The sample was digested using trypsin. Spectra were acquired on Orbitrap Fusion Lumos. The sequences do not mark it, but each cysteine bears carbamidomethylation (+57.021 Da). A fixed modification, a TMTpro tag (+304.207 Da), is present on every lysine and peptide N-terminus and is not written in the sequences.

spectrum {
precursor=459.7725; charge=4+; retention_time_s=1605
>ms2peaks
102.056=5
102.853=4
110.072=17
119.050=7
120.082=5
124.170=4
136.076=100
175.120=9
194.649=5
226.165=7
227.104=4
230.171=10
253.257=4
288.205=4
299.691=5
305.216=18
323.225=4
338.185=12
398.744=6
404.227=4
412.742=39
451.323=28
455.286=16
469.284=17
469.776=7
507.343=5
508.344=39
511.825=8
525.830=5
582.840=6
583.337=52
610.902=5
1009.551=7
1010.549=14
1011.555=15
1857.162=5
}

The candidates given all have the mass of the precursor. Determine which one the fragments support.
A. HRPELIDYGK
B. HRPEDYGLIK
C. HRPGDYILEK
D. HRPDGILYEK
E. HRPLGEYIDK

The answer is A, HRPELIDYGK. Match counts for b and y ions: 8 for A, 4 for B, 3 for C, 3 for D and 3 for E.

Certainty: 99%
Matched peaks: 451.32 = y1 | 226.17 = y1(2+) | 508.34 = y2 | 299.69 = b2(2+) | 412.74 = b4(2+) | 469.28 = b5(2+) | 525.83 = b6(2+) | 583.34 = b7(2+) | 404.23 = b4-NH3(2+) | 227.10 = internal-PE | 102.06 = imm(E) | 110.07 = imm(H) | 136.08 = imm(Y) | 305.22 = cleaved tag